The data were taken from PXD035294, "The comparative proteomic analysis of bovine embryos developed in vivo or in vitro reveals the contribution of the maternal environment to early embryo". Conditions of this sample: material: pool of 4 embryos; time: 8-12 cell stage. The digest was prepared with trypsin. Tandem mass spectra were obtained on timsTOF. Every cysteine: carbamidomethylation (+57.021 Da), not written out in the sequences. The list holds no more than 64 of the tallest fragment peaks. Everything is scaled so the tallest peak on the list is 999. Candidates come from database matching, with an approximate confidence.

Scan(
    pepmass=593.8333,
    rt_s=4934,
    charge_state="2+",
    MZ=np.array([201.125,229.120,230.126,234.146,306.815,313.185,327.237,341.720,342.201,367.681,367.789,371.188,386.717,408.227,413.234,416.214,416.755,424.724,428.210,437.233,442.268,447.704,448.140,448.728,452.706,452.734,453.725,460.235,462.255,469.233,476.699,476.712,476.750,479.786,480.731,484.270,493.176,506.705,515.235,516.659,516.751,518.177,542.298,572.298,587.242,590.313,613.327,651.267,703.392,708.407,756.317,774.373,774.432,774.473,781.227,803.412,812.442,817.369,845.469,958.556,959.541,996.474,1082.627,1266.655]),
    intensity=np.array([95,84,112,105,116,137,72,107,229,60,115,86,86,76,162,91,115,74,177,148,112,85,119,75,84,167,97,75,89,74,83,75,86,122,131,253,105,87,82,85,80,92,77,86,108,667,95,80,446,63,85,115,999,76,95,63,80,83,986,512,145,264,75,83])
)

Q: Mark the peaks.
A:
mz,ion
234.146,y2
462.255,y4
590.313,y6
703.392,y7
774.432,y8
845.469,y9
958.556,y10
479.786,y10++
229.120,b2
342.201,b3
413.234,b4
484.270,b5
572.298,y6-H2O
201.125,a2
313.185,int(AAIG)

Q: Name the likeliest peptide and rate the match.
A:
* DILAAIGADLSK (confidence 99%)

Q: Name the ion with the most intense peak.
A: The ion observed at m/z 774.432 is y8. It represents the last 8 residues (AIGADLSK), charge 1+.

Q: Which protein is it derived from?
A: Aldehyde dehydrogenase (ALDH3A2, A0A3Q1LV44), residues 40 to 51.